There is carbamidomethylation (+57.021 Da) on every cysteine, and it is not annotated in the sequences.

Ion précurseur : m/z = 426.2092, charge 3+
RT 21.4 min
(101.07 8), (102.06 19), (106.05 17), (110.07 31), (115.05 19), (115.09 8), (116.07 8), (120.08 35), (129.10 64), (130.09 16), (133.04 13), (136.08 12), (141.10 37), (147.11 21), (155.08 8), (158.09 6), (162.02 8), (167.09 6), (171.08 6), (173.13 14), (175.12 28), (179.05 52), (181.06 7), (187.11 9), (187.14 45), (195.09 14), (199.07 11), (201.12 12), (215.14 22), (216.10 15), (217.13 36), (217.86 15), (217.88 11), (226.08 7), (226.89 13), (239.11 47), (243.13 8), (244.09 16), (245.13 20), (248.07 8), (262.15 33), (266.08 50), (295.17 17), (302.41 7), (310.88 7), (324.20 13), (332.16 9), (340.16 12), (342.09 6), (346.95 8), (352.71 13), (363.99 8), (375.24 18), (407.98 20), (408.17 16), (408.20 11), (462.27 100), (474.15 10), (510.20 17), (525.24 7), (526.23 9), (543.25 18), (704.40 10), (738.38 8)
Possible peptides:
  NEDDVK(gg)SLSR	almost certain, 99%
Modified residues: a diglycine remnant of ubiquitin on K6 | Calculated mass: 1275.6055 Da | Precursor error: +0.2 ppm | Explained intensity: 26% | Cleavages seen: 7 of 9 | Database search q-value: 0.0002 | Measured neutral mass: 1275.606 Da | Order not shown by the fragments: N1-E2
What each peak is:
y4	462.27
y2	262.15
y1	175.12
y2-NH3	245.13
Imm-E	102.06
y3	375.24
b2	244.09
a2	216.10
y5++	352.71
b4	474.15
y5	704.40
b2-H2O	226.08
y1-NH3	158.09
b3-NH3	342.09

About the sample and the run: Species: Homo sapiens. Proteolysis was carried out with trypsin. Measured on Q Exactive (HCD).